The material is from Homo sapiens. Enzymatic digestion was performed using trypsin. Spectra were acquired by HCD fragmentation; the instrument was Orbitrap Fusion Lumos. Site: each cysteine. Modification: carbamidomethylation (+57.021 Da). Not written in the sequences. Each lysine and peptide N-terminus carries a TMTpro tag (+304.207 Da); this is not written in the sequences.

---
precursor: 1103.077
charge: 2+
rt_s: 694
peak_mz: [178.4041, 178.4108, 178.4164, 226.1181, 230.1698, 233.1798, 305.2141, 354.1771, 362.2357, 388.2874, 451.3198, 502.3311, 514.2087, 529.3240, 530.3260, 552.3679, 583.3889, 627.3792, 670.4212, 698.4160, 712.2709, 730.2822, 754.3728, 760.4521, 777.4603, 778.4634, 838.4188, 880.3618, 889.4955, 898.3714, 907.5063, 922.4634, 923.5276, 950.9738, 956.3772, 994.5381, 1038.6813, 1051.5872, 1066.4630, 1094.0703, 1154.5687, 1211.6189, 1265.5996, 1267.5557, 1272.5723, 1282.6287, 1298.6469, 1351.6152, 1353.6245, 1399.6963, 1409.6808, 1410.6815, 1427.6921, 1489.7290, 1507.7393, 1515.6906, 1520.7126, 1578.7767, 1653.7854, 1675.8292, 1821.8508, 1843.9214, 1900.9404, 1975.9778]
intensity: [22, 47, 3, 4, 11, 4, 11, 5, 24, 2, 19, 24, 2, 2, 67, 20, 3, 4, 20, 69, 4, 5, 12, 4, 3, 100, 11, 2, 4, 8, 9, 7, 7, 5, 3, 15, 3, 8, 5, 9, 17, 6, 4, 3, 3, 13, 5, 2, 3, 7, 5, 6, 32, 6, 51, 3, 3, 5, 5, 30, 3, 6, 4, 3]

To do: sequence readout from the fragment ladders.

From precursor m/z 1103.077 and charge 2+, the neutral mass comes to 2204.139 Da.

y series, reading in from the C-terminus, initial value water plus a proton (19.018):
y1 451.3198: +432.3020 = K(+304.21)
y2 552.3679: +101.0481 = T
y4 778.4634: +226.0955 = a gap that may be E + P (this step gives no order)
y5 907.5063: +129.0429 = E
y6 994.5381: +87.0318 = S
y7 1154.5687: +160.0306 = C(+57.02)
y8 1282.6287: +128.0600 = Q
y9 1410.6815: +128.0528 = Q
y10 1507.7393: +97.0578 = P
y11 1578.7767: +71.0374 = A
y12 1675.8292: +97.0525 = P
y14 1843.9214: +168.0922 = a gap that may be A + P (this step gives no order)
Intact peptide (MH+) less the final y ion: 361.23 = G with the terminal +304.21

Here is the b series, read from the N-terminus and starting from a proton (1.007):
b1 362.2357: +361.2284 = G with the terminal +304.21
b3 530.3260: +168.0903 = a gap that may be A + P (this step gives no order)
b4 627.3792: +97.0532 = P
b5 698.4160: +71.0368 = A
b7 923.5276: +225.1116 = a gap that may be P + Q (this step gives no order)
b8 1051.5872: +128.0596 = Q
b9 1211.6189: +160.0317 = C(+57.02)
b10 1298.6469: +87.0280 = S
b11 1427.6921: +129.0452 = E
b13 1653.7854: +226.0933 = a gap that may be E + P (this step gives no order)
From: last b ion; to: whole peptide (MH+ - H2O); difference: 533.35 = a gap that may be K(+304.21) + T (this step gives no order)

These singly charged ions give only part of the sequence: G[168.0903]PAPQQCSE[226.0933]TK.

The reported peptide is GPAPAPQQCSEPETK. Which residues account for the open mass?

PA accounts for the 168.0903 gap (calc. 168.090).
PE accounts for the 226.0933 gap (calc. 226.095).
Total: 2204.139 Da calculated, 2204.139 Da from the precursor.

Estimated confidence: 0.99
Annotation:
internal PQ	226.1181
cleaved tag	305.2141
internal PQQ	354.1771
b1	362.2357
y1	451.3198
a3	502.3311
internal PQQC	514.2087
b3	530.3260
y2	552.3679
b4	627.3792
a5	670.4212
b5	698.4160
internal PQQCSE	730.2822
y10++	754.3728
y4-H2O	760.4521
b6-H2O	777.4603
y4	778.4634
y12++	838.4188
y5-H2O	889.4955
y5	907.5063
y14++	922.4634
b7	923.5276
y6	994.5381
b8	1051.5872
p-H2O++	1094.0703
y7	1154.5687
b9	1211.6189
y8-NH3	1265.5996
y8	1282.6287
b10	1298.6469
a11	1399.6963
b11-H2O	1409.6808
y9	1410.6815
b11	1427.6921
y10-H2O	1489.7290
y10	1507.7393
y11	1578.7767
b13	1653.7854
y12	1675.8292
y14	1843.9214